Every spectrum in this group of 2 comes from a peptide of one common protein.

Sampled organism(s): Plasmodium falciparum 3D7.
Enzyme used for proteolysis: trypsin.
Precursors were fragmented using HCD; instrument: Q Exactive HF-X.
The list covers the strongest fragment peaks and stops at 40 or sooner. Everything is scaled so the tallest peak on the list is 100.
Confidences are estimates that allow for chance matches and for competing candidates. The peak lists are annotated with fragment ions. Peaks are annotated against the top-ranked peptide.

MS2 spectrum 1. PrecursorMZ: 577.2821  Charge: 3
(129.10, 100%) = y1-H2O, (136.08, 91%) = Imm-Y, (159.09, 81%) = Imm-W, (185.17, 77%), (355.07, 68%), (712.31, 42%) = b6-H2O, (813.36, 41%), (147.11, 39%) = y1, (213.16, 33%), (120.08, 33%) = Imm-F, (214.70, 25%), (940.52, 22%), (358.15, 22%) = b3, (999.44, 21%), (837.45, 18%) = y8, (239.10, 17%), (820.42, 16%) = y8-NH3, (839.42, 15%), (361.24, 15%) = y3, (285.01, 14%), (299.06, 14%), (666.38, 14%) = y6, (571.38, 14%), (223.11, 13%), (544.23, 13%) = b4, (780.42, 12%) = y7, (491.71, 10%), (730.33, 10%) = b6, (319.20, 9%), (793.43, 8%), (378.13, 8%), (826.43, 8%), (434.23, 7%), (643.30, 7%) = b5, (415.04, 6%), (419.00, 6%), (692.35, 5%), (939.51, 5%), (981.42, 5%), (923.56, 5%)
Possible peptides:
#1 GYHWVSYGNGTFTLK | very high

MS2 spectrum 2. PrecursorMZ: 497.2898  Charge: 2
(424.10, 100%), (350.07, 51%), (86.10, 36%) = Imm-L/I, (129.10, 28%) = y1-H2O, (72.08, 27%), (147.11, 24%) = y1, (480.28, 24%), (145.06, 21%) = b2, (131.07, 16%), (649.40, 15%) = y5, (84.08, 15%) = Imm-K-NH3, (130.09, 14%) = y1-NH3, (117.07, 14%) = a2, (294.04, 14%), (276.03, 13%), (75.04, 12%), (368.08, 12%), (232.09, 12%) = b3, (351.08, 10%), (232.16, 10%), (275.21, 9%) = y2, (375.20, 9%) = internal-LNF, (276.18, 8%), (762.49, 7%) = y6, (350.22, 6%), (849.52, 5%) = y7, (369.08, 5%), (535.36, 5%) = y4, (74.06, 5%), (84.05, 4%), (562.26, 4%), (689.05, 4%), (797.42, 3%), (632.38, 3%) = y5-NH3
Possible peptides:
#1 SGSLNFLKK | very high

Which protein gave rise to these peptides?
Heat shock protein 90, putative (PF3D7_1118200, Q8III6).

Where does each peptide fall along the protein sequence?
SGSLNFLKK (166-174), GYHWVSYGNGTFTLK (250-264).

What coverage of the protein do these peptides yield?
3% coverage, from 24 of 930 residues.